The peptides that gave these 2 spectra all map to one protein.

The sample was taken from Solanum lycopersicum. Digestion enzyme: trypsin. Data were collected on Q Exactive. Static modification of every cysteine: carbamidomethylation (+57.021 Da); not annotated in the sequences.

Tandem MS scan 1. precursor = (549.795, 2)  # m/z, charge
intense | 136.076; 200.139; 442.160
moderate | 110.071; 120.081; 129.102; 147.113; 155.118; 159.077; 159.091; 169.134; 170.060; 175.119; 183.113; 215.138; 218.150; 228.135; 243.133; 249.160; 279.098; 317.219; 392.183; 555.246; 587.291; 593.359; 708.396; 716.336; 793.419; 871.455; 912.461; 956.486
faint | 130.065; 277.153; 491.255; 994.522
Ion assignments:
147.113,y1
218.150,y2
317.219,y3
708.396,y6
871.455,y7
228.135,b2
129.102,y1-H2O
200.139,a2
249.160,internal LY-CO
277.153,internal LY
279.098,internal YD
392.183,internal LYD
442.160,internal YDY
555.246,internal LYDY
136.076,immonium Y
Peptide: NLYDYLVAK (99%)

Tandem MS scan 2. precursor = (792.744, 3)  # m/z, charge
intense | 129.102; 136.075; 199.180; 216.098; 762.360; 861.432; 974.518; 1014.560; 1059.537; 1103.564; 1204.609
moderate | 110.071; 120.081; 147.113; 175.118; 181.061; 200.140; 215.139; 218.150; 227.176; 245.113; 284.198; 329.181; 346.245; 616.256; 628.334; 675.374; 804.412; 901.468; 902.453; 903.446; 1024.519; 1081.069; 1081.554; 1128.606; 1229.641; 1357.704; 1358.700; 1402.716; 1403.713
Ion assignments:
147.113,y1
218.150,y2
346.245,y3
762.360,y7
861.432,y8
974.518,y9
1103.564,y10
1204.609,y11
1024.519,y19++
1081.069,y20++
216.098,b2
329.181,b3
901.468,b8
1059.537,b10
1402.716,b13
129.102,y1-H2O
200.140,y2-H2O
628.334,b12-H2O++
215.139,internal LT
1403.713,b13 iso1
Peptide: SQLSEDKISALTEIVGDEDKAK (99%)
Another precursor seems to contribute: IIGATNPLESAAGTIR (2+), giving y1 175.118, b2 227.176, b3 284.198, y7 675.374, y10 1014.560, y11 1128.606, y14 1357.704

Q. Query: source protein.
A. Nucleolar protein 56 (A0A3Q7F8Q2).

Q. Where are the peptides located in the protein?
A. SQLSEDKISALTEIVGDEDKAK (224-245), NLYDYLVAK (283-291).

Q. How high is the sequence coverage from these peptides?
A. Out of 516 residues, 31; that is 6%.